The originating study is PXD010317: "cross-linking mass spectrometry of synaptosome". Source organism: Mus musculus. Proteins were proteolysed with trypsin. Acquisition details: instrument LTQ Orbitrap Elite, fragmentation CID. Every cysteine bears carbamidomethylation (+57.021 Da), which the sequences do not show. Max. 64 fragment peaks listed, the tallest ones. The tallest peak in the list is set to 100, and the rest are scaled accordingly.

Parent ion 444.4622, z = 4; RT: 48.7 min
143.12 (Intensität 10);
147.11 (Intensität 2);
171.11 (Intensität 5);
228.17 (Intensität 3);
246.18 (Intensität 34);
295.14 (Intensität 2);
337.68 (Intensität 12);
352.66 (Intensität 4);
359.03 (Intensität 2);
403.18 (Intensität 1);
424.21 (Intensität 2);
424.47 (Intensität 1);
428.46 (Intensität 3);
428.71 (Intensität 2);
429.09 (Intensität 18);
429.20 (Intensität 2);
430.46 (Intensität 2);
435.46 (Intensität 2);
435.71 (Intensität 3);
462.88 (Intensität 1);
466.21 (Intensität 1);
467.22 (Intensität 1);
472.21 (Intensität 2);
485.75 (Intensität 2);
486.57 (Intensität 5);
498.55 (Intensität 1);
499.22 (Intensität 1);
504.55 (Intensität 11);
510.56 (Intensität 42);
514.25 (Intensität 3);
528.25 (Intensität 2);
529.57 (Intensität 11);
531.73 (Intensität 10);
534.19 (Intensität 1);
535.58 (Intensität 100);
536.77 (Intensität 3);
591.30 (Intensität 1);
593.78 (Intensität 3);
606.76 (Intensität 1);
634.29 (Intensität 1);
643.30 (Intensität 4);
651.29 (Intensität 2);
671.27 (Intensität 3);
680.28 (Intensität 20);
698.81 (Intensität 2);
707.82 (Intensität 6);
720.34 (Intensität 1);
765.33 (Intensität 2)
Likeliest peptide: GLM[Oxidation]RDDTLHETEDVK, probability 0.99
PTMs: oxidation on M3
Chemical formula: C72H119N21O29S
Calculated mass: 1773.8203 Da
Mass error: -0.4 ppm
Explained intensity: 69%
Backbone bonds with an ion: 13 of 14
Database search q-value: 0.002
Protein match: Cytochrome b-c1 complex subunit 7 (Uqcrb, Q9D855)
Residues: 31-45
Protein's organism: Mus musculus
Neutral mass: 1773.820 Da
Order taken from the database: G1-L2
Peak identities: a2+ 143.12; y1+ 147.11; b2+ 171.11; y2-H2O+ 228.17; y2+ 246.18; b5++ 295.14; b6++ 352.66; b7++ 403.18; parent-CH4SO++++ 428.46; parent-CH4SO++++ isotope 428.71; y7++ 429.20; b12+++ 472.21; y8++ 485.75; y12+++ 486.57; b13+++ 510.56; b9++ 528.25; y13+++ 535.58; y5+ 591.30; y10++ 593.78; b11-H2O++ 634.29; b11++ 643.30; y11++ 651.29; b12-H2O++ 698.81; b12++ 707.82; y6+ 720.34; b13++ 765.33